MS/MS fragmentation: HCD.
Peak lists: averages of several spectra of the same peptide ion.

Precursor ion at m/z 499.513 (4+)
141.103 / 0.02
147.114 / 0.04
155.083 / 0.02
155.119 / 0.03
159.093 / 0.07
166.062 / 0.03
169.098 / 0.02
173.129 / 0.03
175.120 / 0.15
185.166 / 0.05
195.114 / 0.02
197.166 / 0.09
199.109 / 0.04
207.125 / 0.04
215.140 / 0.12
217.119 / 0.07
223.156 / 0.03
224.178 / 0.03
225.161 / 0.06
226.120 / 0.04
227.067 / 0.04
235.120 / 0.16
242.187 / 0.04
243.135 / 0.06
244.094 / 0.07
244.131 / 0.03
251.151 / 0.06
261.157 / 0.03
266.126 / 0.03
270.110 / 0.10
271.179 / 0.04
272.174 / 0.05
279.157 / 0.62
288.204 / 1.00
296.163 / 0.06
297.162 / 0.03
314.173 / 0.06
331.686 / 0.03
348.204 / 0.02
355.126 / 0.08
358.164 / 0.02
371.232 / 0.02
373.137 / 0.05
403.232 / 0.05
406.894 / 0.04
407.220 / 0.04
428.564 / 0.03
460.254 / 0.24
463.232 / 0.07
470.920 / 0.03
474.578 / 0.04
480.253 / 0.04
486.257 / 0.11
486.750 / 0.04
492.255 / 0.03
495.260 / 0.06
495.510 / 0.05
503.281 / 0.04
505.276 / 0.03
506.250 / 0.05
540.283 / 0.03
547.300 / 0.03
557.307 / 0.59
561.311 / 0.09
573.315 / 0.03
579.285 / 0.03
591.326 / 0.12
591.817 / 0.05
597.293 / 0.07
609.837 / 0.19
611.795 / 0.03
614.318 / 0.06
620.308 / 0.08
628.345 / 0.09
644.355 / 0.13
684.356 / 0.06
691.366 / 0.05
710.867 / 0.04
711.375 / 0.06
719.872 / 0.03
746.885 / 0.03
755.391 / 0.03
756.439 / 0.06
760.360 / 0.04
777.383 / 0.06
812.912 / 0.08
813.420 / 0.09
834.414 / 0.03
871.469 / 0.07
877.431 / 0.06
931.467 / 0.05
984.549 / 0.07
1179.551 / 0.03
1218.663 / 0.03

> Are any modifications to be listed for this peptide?
No modification to report.

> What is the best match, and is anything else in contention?
  KLEDQYPHLDKAPGDIR, 99%

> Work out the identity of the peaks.
y_1 = 175.120; y_2 = 288.204; y_3 = 403.232; y_4 = 460.254; y_5 = 557.307; y_5++ = 279.157; y_6 = 628.345; y_7 = 756.439; y_8 = 871.469; y_9 = 984.549; y_10++ = 561.311; y_11 = 1218.663; y_11++ = 609.837; y_11+++ = 406.894; y_12++ = 691.366; y_13++ = 755.391; y_14++ = 812.912; y_15++ = 877.431; b_2 = 242.187; b_3 = 371.232; b_4 = 486.257; b_5 = 614.318; b_6 = 777.383; b_8++ = 506.250; b_10++ = 620.308; b_11++ = 684.356; b_12++ = 719.872; b_12+++ = 480.253; y_2-NH3 = 271.179; y_5-NH3 = 540.283; y_13-NH3++ = 746.885; b_2-H2O = 224.178; b_2-NH3 = 225.161; b_4-NH3++ = 235.120; b_5-NH3 = 597.293; b_6-NH3 = 760.360; b_10-NH3++ = 611.795; b_12-H2O++ = 710.867; precursor-NH3++++ = 495.260; int(AP-CO) = 141.103; int(PG) = 155.083; int(AP) = 169.098; int(LE-CO) = 215.140; int(HL-CO) = 223.156; int(APG) = 226.120; int(LE) = 243.135; int(DQ) = 244.094; int(DK) = 244.131; int(HL) = 251.151; int(PGD) = 270.110; int(PHL) = 348.204; int(EDQ-H2O) = 355.126; int(LED) = 358.164; int(EDQ) = 373.137; int(PHLD) = 463.232; int(PHLDK) = 591.326; precursor-NH3++++ isotope = 495.510; b_12-H2O++ isotope = 711.375; y_14++ isotope = 813.420

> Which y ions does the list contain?
y1, y2, y3, y4, y5, y6, y7, y8, y9, y10, y11, y12, y13, y14 and y15.